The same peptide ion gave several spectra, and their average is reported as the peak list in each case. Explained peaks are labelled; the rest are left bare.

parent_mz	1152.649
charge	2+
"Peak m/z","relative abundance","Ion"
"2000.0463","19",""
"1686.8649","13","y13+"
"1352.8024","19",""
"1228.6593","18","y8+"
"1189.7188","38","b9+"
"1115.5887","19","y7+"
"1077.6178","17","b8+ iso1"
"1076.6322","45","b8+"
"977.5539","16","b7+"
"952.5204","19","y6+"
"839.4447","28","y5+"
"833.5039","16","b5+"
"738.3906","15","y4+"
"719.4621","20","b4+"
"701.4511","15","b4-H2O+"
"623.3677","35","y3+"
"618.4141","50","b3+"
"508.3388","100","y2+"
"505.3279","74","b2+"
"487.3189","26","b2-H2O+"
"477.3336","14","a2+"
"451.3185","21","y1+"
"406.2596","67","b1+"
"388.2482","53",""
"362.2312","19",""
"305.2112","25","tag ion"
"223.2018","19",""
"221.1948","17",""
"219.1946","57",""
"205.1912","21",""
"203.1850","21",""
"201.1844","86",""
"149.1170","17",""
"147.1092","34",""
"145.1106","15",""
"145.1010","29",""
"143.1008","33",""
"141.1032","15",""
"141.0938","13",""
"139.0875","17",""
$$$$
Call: (+304.21)-TVLTNSGVLYITDDGK(+304.21) (99%)
Modifications: an iTRAQ 8-plex tag on the N-terminus and an iTRAQ 8-plex tag on K16; From protein: Thiol:disulfide interchange protein DsbC (dsbC, P0AEG6); Protein positions: 49-64; Taxon: Escherichia coli

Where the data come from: Organism of origin: Escherichia coli. Tandem mass spectra were obtained by HCD.